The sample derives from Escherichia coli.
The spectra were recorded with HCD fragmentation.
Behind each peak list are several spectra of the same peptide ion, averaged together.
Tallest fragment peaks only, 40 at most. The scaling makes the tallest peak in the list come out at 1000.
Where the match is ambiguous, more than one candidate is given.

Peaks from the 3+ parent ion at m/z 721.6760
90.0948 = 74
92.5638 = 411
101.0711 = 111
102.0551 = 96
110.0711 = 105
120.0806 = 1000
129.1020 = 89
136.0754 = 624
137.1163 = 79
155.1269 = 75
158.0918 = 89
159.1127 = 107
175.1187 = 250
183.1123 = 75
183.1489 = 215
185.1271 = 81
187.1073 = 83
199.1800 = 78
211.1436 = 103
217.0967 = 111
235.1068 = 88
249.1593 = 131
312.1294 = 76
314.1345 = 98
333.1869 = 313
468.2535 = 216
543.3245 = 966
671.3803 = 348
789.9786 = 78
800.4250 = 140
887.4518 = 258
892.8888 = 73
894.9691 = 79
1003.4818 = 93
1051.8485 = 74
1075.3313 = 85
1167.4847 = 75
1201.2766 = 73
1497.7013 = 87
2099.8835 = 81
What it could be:
  FDGNACVLLN[Deamidated]NNSEQPIGTR 0.25
  FDGN[Deamidated]ACVLLNNNSEQPIGTR 0.25
  FDGNACVLLNN[Deamidated]NSEQPIGTR 0.20
  FDGNACVLLNNN[Deamidated]SEQPIGTR 0.15
Protein: Large ribosomal subunit protein uL14 (rplN, P0ADY3)
Fragment annotation (top candidate):
immonium Q: 101.0711
immonium E: 102.0551
immonium F: 120.0806
y1-NH3: 158.0918
y1: 175.1187
internal-PI-CO: 183.1489
internal-PI: 211.1436
a2: 235.1068
y3: 333.1869
y5: 543.3245
y6: 671.3803
y7: 800.4250
y8: 887.4518